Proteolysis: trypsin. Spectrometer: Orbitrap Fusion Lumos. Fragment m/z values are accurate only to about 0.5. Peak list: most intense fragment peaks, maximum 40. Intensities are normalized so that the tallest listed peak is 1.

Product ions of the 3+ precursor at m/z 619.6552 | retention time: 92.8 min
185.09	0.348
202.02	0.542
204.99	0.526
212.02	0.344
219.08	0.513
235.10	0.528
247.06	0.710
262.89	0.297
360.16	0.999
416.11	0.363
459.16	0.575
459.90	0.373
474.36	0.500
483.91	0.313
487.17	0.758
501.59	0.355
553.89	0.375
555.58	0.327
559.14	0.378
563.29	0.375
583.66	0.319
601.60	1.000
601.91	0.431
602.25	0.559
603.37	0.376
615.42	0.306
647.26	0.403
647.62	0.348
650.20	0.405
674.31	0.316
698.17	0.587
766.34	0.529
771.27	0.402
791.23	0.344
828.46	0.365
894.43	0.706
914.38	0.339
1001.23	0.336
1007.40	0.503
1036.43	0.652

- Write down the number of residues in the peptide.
  It has 16 residues.

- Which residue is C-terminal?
  Lysine, symbol K.

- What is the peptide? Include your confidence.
  SNNFTTGQIYESVIRK - 99%

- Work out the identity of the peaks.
  b2 202.02 | y3 416.11 | y5 602.25 | y11²⁺ 647.26 | y12²⁺ 698.17 | y13²⁺ 771.27 | y14²⁺ 828.46 | y7 894.43 | y8 1007.40

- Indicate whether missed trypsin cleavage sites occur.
  n = 1; after R15.

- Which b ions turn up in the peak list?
  b2.

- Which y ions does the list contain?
  y3, y5, y7, y8, y11, y12, y13 and y14.